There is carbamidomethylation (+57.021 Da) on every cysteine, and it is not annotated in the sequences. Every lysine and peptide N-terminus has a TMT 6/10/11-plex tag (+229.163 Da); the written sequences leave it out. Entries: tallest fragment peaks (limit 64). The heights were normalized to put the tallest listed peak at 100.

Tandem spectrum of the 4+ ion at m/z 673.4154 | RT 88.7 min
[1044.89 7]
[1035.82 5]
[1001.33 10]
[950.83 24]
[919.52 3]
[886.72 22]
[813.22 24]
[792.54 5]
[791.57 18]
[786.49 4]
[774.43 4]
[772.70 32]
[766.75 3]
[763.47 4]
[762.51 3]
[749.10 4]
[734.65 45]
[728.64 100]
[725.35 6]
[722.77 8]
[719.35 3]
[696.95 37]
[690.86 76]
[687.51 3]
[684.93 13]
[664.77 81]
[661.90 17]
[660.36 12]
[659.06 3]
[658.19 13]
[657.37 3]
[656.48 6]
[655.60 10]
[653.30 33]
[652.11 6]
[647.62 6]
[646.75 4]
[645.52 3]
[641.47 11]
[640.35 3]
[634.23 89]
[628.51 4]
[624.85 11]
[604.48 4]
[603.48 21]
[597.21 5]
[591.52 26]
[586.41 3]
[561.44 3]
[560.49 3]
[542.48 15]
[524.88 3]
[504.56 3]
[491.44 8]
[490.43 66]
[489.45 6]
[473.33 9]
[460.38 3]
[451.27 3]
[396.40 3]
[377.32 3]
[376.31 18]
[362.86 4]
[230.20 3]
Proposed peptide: KKPPSISAQFQTSLNK
Estimated probability: 0.99
Formula: C111[13C]16H212N26[15N]4O32; Share of listed intensity explained: 50%; Bond coverage: 8 of 15; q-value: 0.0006; Order not fixed by the main ion series: K1-A8
Fragment matches:
y1	376.31
y1 13C	377.32
y5++	396.40
y6++	460.38
y2-NH3	473.33
y2	490.43
y2 13C	491.44
b9+++	542.48
y3-NH3	586.41
b10+++	591.52
y3	603.48
y3 13C	604.48
b11+++	634.23
b13+++	696.95
b14+++	734.65
b8++	749.10
b15+++	772.70
y5	791.57
y5 13C	792.54
b9++	813.22
b10++	886.72
y6	919.52
b11++	950.83
b12++	1001.33
b13++	1044.89

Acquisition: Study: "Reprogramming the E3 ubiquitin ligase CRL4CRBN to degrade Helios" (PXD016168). The specimen is from Homo sapiens. Experimental condition: run type: fraction series; strain: Jurkat; material: cells; health: T-cell acute lymphoblastic leukemia cell line; time: 4 hours; tmt channels: vehicle (DMSO) x3, ALV1 1 µM, ALV2 1 µM; fraction: 8. Digest: trypsin. MS2 spectra: CID, acquired on Orbitrap Fusion Lumos. Fragment tolerance: 0.5 m/z.